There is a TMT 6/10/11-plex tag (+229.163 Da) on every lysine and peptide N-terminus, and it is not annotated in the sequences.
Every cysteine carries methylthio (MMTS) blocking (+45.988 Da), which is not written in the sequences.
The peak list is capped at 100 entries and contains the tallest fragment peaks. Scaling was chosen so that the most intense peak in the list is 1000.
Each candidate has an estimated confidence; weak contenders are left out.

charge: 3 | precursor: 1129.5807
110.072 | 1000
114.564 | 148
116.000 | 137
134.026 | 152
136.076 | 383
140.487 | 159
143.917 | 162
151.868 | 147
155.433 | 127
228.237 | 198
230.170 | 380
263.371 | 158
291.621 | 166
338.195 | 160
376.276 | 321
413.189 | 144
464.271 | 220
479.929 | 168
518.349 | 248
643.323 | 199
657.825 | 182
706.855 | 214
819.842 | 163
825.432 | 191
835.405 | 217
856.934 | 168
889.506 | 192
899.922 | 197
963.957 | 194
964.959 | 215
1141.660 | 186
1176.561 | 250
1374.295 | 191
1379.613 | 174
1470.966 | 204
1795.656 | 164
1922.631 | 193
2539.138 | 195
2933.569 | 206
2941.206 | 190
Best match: SFPTYYTSHVQEEQIEVEETIEAAK
Reliability: fairly confident
Modifications: only the fixed ones | Formula: C146[13C]8H234N32[15N]2O51 | Intensity explained: 41% | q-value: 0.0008 | Protein match: Neurofilament light polypeptide (NEFL, G1TJK2) | Position in protein: 442-466 | Organism: Oryctolagus cuniculus | Residues whose order the peaks leave open: S1-F2, P3-Y5, Y6-V10, Q11-E12, I15-E22
Peak identities: 376.276 -> y1+; 518.349 -> y3+; 464.271 -> b2+; 825.432 -> b5+; 706.855 -> b10++; 835.405 -> b12++; 899.922 -> b13++; 963.957 -> b14++; 110.072 -> Imm-H; 136.076 -> Imm-Y; 230.170 -> intact tag

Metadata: The sample analysed here came from Oryctolagus cuniculus. The study tests whether microflow LC-MS/MS can replace nanoflow LC-MS/MS for deep TMT-based proteomics, applied to rabbit left ventricular myocardium from severe daunorubicin-induced cardiomyopathy. Three daunorubicin-treated and three saline control rabbits were TMT-labelled, pooled, and analysed after 1D or 2D (high-pH fractionation) separation. Recorded for this sample: strain: New Zealand White; material: left ventricular myocardium; tmt channels: daunorubicin-treated and saline control, 3 animals each. Digested with trypsin. Mass spectrometer: Q Exactive. Fragmentation method: HCD.